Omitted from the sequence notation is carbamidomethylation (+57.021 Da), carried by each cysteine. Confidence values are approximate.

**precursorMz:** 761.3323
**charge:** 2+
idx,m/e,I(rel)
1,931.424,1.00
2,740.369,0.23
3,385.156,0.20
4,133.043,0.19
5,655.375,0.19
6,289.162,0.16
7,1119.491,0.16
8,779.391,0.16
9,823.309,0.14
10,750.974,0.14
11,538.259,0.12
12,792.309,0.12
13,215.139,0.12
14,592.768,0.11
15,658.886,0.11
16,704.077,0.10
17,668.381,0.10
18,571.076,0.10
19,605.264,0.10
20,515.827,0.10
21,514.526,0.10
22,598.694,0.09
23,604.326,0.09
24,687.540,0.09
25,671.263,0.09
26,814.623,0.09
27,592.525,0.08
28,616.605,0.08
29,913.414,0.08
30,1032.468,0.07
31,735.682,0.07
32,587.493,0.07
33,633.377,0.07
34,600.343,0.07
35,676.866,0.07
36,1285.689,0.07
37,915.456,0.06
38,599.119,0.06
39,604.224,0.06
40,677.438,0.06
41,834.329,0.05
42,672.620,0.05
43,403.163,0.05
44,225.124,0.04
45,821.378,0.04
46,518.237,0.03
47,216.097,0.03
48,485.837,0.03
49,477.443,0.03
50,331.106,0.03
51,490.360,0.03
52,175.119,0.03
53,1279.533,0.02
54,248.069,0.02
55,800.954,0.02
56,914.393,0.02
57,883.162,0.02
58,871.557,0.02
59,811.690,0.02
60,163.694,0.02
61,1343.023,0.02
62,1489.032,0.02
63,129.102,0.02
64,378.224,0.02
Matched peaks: imm. C(cam) 133.04 | y1+ 175.12 | a2+ 215.14 | b2-H2O+ 225.12 | y3+ 289.16 | b3-H2O+ 385.16 | b3+ 403.16 | y6+ 518.24 | y7+ 605.26 | y10-H2O+ 913.41 | y10-NH3+ 914.39 | y10+ 931.42 | y11+ 1032.47 | y12+ 1119.49 | y13+ 1279.53
Shortlist:
* ELCSTPTQSGGDGGR - 0.99
Elemental formula: C58H96N20O26S; Theoretical neutral mass: 1520.6525 Da; Precursor error: -1.6 ppm; Matched intensity: 39%; Backbone bonds with an ion: 8 of 14; Source protein: DUF676 domain-containing protein (Tb11.01.3580, Q383A9); Location: 70-84; Observed mass: 1520.650 Da; Stretches of unproven order: E1-L2, P6-Q8, G10-D12

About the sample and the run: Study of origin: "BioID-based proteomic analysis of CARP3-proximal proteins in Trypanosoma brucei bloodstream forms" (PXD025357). Sample source (organism): Trypanosoma brucei. Experimental condition: material: cells; time: bloodstream form. The peptides come from proteins digested with trypsin. Instrument of acquisition: Q Exactive. Processing: isotope clusters collapsed and converted to charge 1; other peaks left as measured.